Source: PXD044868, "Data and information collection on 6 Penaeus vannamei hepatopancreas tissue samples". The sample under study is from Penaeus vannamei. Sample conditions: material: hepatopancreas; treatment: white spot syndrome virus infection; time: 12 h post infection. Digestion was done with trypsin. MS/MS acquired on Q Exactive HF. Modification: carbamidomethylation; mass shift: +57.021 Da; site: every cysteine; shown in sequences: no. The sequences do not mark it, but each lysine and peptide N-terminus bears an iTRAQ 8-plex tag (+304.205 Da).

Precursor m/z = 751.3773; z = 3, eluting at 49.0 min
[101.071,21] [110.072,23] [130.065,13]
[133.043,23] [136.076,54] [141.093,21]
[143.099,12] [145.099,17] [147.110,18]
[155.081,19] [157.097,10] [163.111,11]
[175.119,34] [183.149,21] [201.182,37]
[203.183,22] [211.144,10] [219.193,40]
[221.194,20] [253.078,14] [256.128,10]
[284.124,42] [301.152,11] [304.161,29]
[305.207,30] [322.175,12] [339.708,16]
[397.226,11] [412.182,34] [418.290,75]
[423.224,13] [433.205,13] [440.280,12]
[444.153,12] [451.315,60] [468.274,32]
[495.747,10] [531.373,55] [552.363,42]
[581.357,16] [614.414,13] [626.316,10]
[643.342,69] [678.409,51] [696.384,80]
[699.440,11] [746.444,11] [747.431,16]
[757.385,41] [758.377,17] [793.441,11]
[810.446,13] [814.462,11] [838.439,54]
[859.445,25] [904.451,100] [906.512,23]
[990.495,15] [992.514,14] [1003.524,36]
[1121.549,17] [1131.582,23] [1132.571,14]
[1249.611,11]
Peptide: LLM(+15.99)CPGEQVFNPIEER
Chance of being right: 99%
Elemental formula: C91[13C]7H158N25[15N]O30S2
Calculated monoisotopic mass: 2251.1284 Da
Precursor error: -8.1 ppm
Intensity explained: 48%
From protein: Chitin-binding type-2 domain-containing protein (C7M84_001324, A0A3R7MLF6)
Residues: 213-228
Peptide ends: one end was not made by the enzyme
Order taken from the database: P5-G6, P12-I13
Identified fragments:
- 101.071: Imm-Q
- 133.043: Imm-C(cam)
- 175.119: y1
- 284.124: internal PGE
- 304.161: y2
- 322.175: y5²⁺
- 412.182: internal PGEQ
- 418.290: b1
- 433.205: y3
- 444.153: internal CPGE
- 531.373: b2
- 614.414: b3-CH4SO
- 626.316: y5-NH3
- 643.342: y5
- 678.409: b3
- 757.385: y6
- 810.446: a4
- 838.439: b4
- 904.451: y7
- 992.514: b6
- 1003.524: y8
- 1121.549: b7
- 1131.582: y9
- 1249.611: b8